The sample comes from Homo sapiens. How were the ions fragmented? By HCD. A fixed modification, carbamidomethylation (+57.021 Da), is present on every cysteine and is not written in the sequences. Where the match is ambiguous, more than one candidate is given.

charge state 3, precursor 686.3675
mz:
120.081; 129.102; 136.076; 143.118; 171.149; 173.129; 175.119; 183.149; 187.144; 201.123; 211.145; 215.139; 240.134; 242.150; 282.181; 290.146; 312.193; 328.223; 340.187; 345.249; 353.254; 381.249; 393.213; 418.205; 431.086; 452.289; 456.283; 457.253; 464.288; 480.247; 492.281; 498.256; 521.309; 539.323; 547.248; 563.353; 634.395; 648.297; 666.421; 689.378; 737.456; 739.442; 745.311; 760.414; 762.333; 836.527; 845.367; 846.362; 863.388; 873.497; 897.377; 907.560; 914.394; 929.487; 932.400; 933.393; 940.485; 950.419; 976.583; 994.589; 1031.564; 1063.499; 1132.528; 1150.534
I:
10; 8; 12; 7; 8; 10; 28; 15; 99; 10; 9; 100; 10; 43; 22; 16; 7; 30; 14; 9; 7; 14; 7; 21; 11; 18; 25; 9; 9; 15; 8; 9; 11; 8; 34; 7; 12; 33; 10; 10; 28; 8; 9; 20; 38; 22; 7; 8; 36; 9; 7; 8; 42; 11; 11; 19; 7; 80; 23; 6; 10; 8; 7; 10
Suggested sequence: TLLQPIAVASLSTNTEQDR
Certainty: 0.99
Modified residues: none | Precursor mass error: +0.3 ppm | Backbone bonds with an ion: 16 of 18 | Organism: Homo sapiens | Precursor neutral mass: 2056.081 Da | Order not shown by the fragments: T1-L2, P5-I6
Annotation: 173.129 is internal-SL-CO; 175.119 is y1; 183.149 is internal-PI-CO; 187.144 is a2; 201.123 is internal-SL; 211.145 is internal-PI; 215.139 is b2; 242.150 is internal-LQ; 282.181 is internal-PIA; 290.146 is y2; 328.223 is b3; 381.249 is internal-PIAV; 418.205 is y3; 452.289 is internal-LLQP; 456.283 is b4; 539.323 is internal-PIAVAS; 547.248 is y4; 648.297 is y5; 666.421 is b6; 737.456 is b7; 745.311 is y6-NH3; 762.333 is y6; 836.527 is b8; 846.362 is y7-NH3; 863.388 is y7; 907.560 is b9; 932.400 is y8-H2O; 933.393 is y8-NH3; 950.419 is y8; 976.583 is b10-H2O; 994.589 is b10; 1063.499 is y9; 1132.528 is y10-H2O; 1150.534 is y10